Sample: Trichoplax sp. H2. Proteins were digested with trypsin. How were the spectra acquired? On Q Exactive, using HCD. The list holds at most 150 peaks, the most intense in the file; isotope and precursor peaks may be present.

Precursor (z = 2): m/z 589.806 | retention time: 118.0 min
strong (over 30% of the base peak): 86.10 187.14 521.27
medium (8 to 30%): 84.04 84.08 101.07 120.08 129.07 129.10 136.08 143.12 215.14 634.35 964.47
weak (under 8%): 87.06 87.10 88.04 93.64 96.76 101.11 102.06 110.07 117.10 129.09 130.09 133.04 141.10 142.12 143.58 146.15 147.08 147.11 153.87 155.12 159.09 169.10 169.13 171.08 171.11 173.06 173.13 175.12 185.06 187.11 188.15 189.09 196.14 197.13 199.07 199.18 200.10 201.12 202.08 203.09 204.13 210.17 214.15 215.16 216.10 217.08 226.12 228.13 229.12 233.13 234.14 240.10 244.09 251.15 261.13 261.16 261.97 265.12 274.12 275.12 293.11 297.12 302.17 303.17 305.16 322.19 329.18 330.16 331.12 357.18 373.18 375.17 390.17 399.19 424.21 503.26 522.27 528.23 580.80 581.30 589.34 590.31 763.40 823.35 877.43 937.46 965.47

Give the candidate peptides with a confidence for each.
TLSNELPYGGK
Confidence: almost certain

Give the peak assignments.
147.11 y(1), 204.13 y(2), 261.16 y(3), 424.21 y(4), 521.27 y(5), 634.35 y(6), 763.40 y(7), 877.43 y(8), 964.47 y(9), 215.14 b(2), 302.17 b(3), 129.10 y(1)-H2O, 130.09 y(1)-NH3, 187.11 y(2)-NH3, 197.13 b(2)-H2O, 399.19 b(4)-NH3, 528.23 b(5)-NH3, 187.14 a(2), 580.80 parent-H2O++, 173.13 internal LS-CO, 201.12 internal LS, 202.08 internal SN, 216.10 internal NE-CO, 244.09 internal NE, 331.12 internal SNE, 357.18 internal NEL, 375.17 internal PYGG, 84.04 immonium E-H2O, 84.08 immonium K-NH3, 86.10 immonium L/I, 87.06 immonium N, 101.11 immonium K, 102.06 immonium E, 136.08 immonium Y, 87.10 immonium L/I 13C, 188.15 a(2) 13C, 203.09 internal SN 13C, 522.27 y(5) 13C, 581.30 parent-H2O++ 13C, 965.47 y(9) 13C

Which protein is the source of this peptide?
Fibrinogen C-terminal domain-containing protein (TRIADDRAFT_59881, B3S6P7, Trichoplax adhaerens), residues 20 to 30.

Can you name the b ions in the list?
b2 and b3.